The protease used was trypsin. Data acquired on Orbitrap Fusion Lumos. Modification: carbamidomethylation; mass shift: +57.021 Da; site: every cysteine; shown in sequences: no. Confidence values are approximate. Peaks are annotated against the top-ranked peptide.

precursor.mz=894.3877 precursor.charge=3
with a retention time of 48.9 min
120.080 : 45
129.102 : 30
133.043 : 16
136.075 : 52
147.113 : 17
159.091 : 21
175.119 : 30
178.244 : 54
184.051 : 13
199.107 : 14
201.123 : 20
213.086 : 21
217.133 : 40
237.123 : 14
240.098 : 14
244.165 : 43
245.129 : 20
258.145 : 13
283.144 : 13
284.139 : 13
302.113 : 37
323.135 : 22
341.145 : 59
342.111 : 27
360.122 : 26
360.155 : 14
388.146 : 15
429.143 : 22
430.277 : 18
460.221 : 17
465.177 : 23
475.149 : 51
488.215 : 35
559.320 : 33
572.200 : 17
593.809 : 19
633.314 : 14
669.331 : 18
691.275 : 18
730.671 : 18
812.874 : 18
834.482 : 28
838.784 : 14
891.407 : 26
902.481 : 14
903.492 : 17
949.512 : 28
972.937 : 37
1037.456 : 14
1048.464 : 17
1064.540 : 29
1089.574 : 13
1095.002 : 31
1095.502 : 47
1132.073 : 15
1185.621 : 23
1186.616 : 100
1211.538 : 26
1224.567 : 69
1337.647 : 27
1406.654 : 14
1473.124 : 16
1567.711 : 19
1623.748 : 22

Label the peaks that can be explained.
y1 +R = 175.119 | y4 +ALA = 430.277 | y5 +E = 559.320 | y7 +FK = 834.482 | y8 +D = 949.512 | y9 +D = 1064.540 | y10 +C = 1224.567 | y11 +I = 1337.647 | y11(2+) = 669.331 | y14 +GND = 1623.748 | y16(2+) +GT = 891.407 | y17(2+) +Y = 972.937 | y19(2+) +PF = 1095.002 | y18-18(2+) = 1037.456 | b2-18 = 213.086 | b3-18 = 360.122 | b4-18 = 475.149 | b5-18 = 572.200 | int. DPF = 360.155 | int. TGND = 388.146 | F immonium = 120.080 | C(cam) immonium = 133.043 | Y immonium = 136.075 | y19(2+) isotope = 1095.502

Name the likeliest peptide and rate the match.
ETM(+15.99)DPFYGTGNDICDDFKEALAR
Posterior probability: 99%

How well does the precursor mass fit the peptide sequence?
Theory gives m/z 894.3880; the error is then -0.3 ppm.